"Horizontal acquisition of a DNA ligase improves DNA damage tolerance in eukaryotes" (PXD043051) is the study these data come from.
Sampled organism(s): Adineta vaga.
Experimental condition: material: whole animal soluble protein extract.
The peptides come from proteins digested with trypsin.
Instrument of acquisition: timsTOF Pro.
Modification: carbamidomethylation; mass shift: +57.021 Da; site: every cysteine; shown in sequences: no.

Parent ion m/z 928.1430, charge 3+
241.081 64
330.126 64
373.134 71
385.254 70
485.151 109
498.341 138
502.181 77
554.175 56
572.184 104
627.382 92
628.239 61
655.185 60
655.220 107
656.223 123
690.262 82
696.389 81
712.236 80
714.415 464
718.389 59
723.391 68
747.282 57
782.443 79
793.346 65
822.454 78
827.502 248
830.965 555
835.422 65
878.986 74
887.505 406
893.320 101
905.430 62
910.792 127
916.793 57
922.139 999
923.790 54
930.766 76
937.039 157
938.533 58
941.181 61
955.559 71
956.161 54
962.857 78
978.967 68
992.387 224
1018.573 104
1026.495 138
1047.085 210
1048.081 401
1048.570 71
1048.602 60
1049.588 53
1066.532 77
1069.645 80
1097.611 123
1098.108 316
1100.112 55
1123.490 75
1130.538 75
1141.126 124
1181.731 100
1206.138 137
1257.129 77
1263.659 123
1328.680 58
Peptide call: EQDESTGYVLPNHMLLQISEILPR
Assignment confidence: good, 95%
Elemental formula: C122H196N32O40S | Calculated monoisotopic mass: 2781.4007 Da | Bonds covered: 16 of 23
Peak identities:
241.081,b2-NH3
373.134,b3
385.254,y3
485.151,b4-NH3
498.341,y4
502.181,b4
572.184,b5-NH3
627.382,y5
690.262,b6
714.415,y6
747.282,b7
782.443,y13 2+
822.454,y14-NH3 2+
827.502,y7
830.965,y14 2+
878.986,y15-NH3 2+
887.505,y15 2+
893.320,b8-NH3
905.430,b16-H2O 2+
922.139,precursor-H2O 3+
937.039,y16 2+
938.533,y8-NH3
955.559,y8
992.387,b9-NH3
1018.573,y17 2+
1026.495,b18-NH3 2+
1047.085,y18 2+
1097.611,y19 2+
1098.108,y19 2+ 13C
1141.126,y20 2+
1181.731,y10